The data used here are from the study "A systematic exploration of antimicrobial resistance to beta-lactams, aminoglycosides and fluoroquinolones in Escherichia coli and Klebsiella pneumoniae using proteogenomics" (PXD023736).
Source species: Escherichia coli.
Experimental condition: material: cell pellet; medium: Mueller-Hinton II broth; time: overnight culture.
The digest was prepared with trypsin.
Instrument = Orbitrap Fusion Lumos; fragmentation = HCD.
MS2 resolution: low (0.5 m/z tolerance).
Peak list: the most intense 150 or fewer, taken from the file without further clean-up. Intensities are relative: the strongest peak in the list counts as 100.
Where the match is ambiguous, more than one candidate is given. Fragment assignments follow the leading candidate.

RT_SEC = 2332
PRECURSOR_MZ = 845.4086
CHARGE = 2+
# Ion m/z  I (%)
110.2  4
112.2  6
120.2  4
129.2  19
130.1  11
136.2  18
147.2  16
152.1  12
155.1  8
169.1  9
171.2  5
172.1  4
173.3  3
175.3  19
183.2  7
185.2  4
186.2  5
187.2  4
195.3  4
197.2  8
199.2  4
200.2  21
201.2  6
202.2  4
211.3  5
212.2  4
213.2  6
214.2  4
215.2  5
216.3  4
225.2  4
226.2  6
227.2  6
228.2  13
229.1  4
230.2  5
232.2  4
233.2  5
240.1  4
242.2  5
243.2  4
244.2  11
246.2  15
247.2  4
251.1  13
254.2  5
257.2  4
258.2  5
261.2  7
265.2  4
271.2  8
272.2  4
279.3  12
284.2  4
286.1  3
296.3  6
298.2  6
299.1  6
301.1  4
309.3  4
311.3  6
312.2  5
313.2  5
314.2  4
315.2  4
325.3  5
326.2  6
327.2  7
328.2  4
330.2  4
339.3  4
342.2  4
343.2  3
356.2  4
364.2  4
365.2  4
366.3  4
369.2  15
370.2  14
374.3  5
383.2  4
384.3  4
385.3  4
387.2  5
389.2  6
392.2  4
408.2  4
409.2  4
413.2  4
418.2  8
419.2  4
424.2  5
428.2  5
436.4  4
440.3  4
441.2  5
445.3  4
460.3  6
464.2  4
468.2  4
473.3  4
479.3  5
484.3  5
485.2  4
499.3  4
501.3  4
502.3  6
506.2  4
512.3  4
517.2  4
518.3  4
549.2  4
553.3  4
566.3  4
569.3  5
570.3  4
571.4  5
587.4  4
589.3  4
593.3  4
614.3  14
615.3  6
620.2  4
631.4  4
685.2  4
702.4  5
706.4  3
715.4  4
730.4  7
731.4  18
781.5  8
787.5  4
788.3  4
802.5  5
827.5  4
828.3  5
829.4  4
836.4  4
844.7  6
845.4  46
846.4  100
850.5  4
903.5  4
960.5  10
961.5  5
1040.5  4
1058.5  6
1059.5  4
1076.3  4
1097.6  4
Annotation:
| m/z | ion |
|---|---|
| 147.2 | y1 +K |
| 246.2 | y2 +V |
| 418.2 | y4 +GD |
| 614.3 | y6 +PV |
| 715.4 | y7 +T |
| 802.5 | y8 +S |
| 903.5 | y9 +T |
| 960.5 | y10 +G |
| 1097.6 | y11 +H |
| 279.3 | b2 +DY |
| 392.2 | b3 +L |
| 506.2 | b4 +N |
| 593.3 | b5 +S |
| 730.4 | b6 +H |
| 787.5 | b7 +G |
| 129.2 | y1-H2O |
| 228.2 | y2-H2O |
| 374.3 | b3-H2O |
| 1058.5 | b10-H2O |
| 251.1 | a2 |
| 364.2 | a3 |
| 702.4 | a6 |
| 836.4 | prec-H2O 2+ |
| 136.2 | immonium Y |
| 615.3 | y6 isotope |
| 961.5 | y10 isotope |
Suggested sequence: DYLNSHGTSTPVGDVK (near certain, 99%)
Modified residues: none
Elemental formula: C72H112N20O27
Calculated monoisotopic mass: 1688.8006 Da
From protein: 3-oxoacyl-[acyl-carrier-protein] synthase 1 (fabB, P0A953)
Protein's organism: Escherichia coli
Residues whose order the peaks leave open: D1-Y2, P11-V12, G13-D14